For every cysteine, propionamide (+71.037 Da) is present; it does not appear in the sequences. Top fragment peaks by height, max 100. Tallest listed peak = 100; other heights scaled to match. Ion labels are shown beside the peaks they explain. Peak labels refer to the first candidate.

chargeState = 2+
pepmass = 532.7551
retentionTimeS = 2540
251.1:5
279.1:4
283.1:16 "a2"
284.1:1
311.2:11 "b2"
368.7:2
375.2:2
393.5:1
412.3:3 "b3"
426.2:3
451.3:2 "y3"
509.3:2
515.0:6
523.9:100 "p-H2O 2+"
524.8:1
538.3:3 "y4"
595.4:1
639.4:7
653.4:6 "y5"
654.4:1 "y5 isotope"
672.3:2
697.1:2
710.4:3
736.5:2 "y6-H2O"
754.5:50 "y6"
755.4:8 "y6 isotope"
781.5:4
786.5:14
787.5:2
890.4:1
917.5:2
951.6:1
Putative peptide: FYTDSYLR (99%)
Mods: none; Formula: C50H69N11O15; Monoisotopic mass: 1063.4975 Da; Precursor mass error: -1.7 ppm; Matched intensity: 75%; Cleavages seen: 4 of 7; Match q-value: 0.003; Order not fixed by the main ion series: F1-Y2, Y6-R8

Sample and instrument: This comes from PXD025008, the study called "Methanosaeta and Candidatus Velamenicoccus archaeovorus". Sample conditions: run type: fraction series; organism: Methanosaeta and Candidatus Velamenicoccus archaeovorus (enrichment culture); material: cells; medium: methanogenic medium with limonene as carbon source; extract: 10 000 S pellet (10kS cells); fraction: gel slice 10. Proteins were cut into peptides with trypsin. Instrument and fragmentation method: LTQ Orbitrap Velos, CID. Fragment masses are of low resolution, good to about 0.5 m/z.